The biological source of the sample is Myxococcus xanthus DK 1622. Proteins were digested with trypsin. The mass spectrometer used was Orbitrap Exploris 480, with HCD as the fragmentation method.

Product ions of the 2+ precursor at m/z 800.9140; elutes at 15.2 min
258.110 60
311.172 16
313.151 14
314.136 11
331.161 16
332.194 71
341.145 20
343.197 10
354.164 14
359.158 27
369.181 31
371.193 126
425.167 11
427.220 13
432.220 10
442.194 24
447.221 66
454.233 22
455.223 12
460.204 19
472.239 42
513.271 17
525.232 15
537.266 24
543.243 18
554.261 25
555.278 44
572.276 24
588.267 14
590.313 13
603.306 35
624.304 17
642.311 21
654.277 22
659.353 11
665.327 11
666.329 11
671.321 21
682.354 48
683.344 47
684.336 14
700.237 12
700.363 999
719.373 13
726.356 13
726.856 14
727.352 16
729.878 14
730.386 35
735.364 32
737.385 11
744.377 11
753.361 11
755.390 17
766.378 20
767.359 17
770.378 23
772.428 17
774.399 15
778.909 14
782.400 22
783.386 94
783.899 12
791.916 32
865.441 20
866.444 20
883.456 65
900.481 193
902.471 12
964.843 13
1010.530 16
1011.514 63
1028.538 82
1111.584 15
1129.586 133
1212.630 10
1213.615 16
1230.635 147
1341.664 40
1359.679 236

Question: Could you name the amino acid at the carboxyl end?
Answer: It is lysine (K).

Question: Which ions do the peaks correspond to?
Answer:
332.19 → y3
447.22 → y4
603.31 → y6
700.36 → y7
900.48 → y9
1028.54 → y10
1129.59 → y11
1230.64 → y12
1359.68 → y13
744.38 → y14^2+
371.19 → b3
472.24 → b4
682.35 → y7-H2O
782.40 → y8-NH3
1010.53 → y10-H2O
1011.51 → y10-NH3
1111.58 → y11-H2O
1212.63 → y12-H2O
1213.62 → y12-NH3
1341.66 → y13-H2O
735.36 → y14-H2O^2+
354.16 → b3-NH3
454.23 → b4-H2O
555.28 → b5-H2O
683.34 → b6-H2O
883.46 → b8-H2O
343.20 → a3
791.92 → precursor-H2O^2+
258.11 → internal-QE
313.15 → internal-TTQ-H2O
331.16 → internal-TTQ
341.15 → internal-QET-H2O
359.16 → internal-QET
460.20 → internal-QETT
554.26 → internal-PGVDGQ

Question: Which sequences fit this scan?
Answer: {"IQETTQTVPGVDGQK": 0.99}

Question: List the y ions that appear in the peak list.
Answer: y3, y4, y6, y7, y9, y10, y11, y12, y13 and y14.

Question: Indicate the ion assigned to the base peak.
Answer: At m/z 700.363: y7, corresponding to the last 7 residues (PGVDGQK), charge 1+.

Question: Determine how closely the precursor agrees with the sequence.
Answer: Theoretical m/z = 800.9125, thus error = +1.9 ppm.